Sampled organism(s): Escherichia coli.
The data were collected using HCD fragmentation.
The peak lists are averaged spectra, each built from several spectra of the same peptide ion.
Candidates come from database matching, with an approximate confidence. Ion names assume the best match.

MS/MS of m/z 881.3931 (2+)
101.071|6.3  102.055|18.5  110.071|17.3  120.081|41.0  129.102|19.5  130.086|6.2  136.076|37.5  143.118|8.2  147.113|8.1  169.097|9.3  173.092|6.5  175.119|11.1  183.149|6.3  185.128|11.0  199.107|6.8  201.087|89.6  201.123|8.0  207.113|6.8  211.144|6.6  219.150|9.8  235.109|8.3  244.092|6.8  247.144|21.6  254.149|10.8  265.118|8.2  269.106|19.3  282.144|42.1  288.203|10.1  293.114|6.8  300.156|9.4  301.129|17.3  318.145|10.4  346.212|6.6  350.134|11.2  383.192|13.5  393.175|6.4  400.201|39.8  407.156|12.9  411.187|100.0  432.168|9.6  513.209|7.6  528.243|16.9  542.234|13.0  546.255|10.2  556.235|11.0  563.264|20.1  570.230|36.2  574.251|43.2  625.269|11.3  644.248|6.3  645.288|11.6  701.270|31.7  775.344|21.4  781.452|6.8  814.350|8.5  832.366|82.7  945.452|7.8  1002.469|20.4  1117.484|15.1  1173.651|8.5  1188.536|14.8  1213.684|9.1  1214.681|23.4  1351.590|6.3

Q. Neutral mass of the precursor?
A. It comes to 1760.772 Da, via (m/z − 1.00728) × 2.

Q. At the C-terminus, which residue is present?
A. Leucine or isoleucine, symbol L/I.

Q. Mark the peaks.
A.
- imm E, 102.055
- imm H, 110.071
- imm Y, 136.076
- internal-AE-CO, 173.092
- internal-AE, 201.087
- internal-YA-CO, 207.113
- internal-YA, 235.109
- internal-ADG, 244.092
- a(3), 254.149
- b(3)-NH3, 265.118
- internal-HM, 269.106
- b(3), 282.144
- internal-EY, 293.114
- internal-VAE, 300.156
- internal-YH, 301.129
- internal-YAD, 350.134
- a(4), 383.192
- b(4)-H2O, 393.175
- y(3), 400.201
- internal-YADG, 407.156
- b(4), 411.187
- internal-YHM, 432.168
- internal-PDYH, 513.209
- a(5), 546.255
- b(5)-H2O, 556.235
- y(4), 563.264
- b(5), 574.251
- internal-PDYHM, 644.248
- b(6), 645.288
- y(6), 775.344
- y(7)-H2O, 814.350
- y(7), 832.366
- y(8), 945.452
- y(9), 1002.469
- y(11), 1188.536
- y(12), 1351.590

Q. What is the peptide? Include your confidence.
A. Q(pyro)VAEYADGIGPDYHML (near certain)

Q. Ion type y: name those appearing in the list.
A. y3, y4, y6, y7, y8, y9, y11 and y12.

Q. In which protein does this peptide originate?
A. Glycerophosphodiester phosphodiesterase, periplasmic (glpQ, P09394), residues 269 to 284.

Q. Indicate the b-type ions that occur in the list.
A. b3, b4, b5 and b6.

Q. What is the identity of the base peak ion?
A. m/z 411.187 is labelled b(4), which refers to the first 4 residues (QVAE), charge 1+.